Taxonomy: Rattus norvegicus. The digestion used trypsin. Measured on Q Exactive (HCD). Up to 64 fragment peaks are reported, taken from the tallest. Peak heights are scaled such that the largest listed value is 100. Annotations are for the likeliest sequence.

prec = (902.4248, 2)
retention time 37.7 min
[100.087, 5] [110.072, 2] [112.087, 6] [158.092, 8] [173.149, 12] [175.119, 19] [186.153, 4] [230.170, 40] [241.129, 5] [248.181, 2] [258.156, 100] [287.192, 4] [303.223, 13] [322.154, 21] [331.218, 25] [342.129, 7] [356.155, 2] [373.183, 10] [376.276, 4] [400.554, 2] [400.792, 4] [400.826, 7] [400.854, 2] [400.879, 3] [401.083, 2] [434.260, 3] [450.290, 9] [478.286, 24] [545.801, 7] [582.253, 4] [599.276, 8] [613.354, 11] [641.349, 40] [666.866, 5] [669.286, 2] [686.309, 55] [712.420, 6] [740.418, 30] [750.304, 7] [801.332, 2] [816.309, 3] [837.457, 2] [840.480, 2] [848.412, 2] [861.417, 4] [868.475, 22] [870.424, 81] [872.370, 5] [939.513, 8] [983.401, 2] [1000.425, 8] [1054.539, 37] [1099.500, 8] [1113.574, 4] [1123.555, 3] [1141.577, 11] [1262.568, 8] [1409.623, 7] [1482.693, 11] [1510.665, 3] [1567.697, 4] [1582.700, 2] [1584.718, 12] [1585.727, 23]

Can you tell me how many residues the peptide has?
The peptide is 13 residues long.

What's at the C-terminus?
R, arginine.

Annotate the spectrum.
112.087: Imm-R-NH3
158.092: y(1)-NH3+
175.119: y(1)+
230.170: cleaved tag
258.156: y(2)-CH4SO+
303.223: a(1)+
322.154: y(2)+
331.218: b(1)+
342.129: internal-PED
373.183: y(3)-CH4SO+
450.290: a(2)+
478.286: b(2)+
582.253: y(10)++
599.276: y(5)-CH4SO+
613.354: a(3)+
641.349: b(3)+
686.309: y(6)-CH4SO+
712.420: a(4)+
740.418: b(4)+
750.304: y(6)+
801.332: y(7)-CH4SO+
840.480: a(5)+
868.475: b(5)+
870.424: p-CH4SO++
872.370: y(8)-CH4SO+
939.513: b(6)+
1000.425: y(9)-CH4SO+
1054.539: b(7)+
1099.500: y(10)-CH4SO+
1113.574: a(8)+
1123.555: b(8)-H2O+
1141.577: b(8)+
1262.568: y(11)-CH4SO+
1409.623: y(12)-CH4SO+
1482.693: b(11)+

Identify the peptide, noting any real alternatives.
{"(tmt)-TFYVQADSPEDM(ox)R": 0.99}

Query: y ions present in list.
y1, y2, y6 and y10.

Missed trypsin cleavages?
The peptide contains none.

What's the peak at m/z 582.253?
What appears at m/z 582.253 is y(10)++, namely the last 10 residues (VQADSPEDMR), charge 2+.

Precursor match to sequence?
Using the theoretical m/z of 902.4247, one obtains an error of +0.1 ppm.